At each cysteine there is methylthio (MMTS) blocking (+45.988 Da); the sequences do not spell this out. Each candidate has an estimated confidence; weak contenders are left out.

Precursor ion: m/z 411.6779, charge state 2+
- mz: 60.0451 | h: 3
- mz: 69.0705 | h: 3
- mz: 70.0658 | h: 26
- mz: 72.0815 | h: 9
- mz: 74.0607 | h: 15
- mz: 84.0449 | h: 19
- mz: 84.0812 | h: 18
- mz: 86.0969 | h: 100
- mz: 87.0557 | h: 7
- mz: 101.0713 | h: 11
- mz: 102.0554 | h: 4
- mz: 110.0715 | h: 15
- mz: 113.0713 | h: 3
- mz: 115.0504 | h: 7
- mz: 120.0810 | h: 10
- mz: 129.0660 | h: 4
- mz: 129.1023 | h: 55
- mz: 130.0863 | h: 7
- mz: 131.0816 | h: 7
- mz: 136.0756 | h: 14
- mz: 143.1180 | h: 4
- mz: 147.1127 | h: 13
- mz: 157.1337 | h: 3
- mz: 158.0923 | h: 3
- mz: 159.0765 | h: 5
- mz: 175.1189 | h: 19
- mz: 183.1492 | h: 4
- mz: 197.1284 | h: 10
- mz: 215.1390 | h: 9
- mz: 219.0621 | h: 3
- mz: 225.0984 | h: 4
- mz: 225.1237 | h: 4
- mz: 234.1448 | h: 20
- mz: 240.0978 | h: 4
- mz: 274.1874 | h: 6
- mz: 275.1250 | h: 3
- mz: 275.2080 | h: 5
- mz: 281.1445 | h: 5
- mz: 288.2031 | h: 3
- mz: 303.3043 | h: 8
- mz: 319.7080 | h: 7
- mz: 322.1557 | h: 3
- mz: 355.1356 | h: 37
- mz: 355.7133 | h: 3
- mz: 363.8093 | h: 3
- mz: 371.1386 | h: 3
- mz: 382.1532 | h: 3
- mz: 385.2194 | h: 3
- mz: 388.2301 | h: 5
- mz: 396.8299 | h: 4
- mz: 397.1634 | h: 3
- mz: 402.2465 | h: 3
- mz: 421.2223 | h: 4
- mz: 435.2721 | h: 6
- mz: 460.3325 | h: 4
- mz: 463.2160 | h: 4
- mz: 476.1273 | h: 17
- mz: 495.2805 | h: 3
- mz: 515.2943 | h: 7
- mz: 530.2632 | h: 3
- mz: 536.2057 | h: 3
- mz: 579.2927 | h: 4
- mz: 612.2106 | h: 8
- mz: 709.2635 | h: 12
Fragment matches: [(147.1127, "y1"), (234.1448, "y2"), (463.2160, "y4"), (612.2106, "y5"), (709.2635, "y6"), (355.1356, "y6++"), (129.1023, "y1-H2O"), (130.0863, "y1-NH3"), (183.1492, "a2"), (476.1273, "PCND internal"), (60.0451, "imm S"), (70.0658, "imm P"), (84.0812, "imm K-NH3"), (86.0969, "imm L/I"), (87.0557, "imm N")]
Plausible peptides:
  IPCNDSK, 98%
Backbone bonds with an ion: 5 of 6; From protein: Eukaryotic translation initiation factor 3 subunit I (Eif3i, Q9QZD9); Neutral mass: 821.341 Da; Order not fixed by the main ion series: N4-D5

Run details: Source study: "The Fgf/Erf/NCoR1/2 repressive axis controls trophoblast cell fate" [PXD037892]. Taxonomy: Mus musculus. Sample conditions: strain: TSGFP trophoblast stem cell line; material: trophoblast stem cells; genotype: Tbl1x-3xFlag overexpression; treatment: PD0325901; dose: 3 µM; extract: anti-FLAG co-immunoprecipitation of nuclear extract, on-bead digest; method: Q Exactive HF. The protease here was trypsin. The fragmentation method was HCD.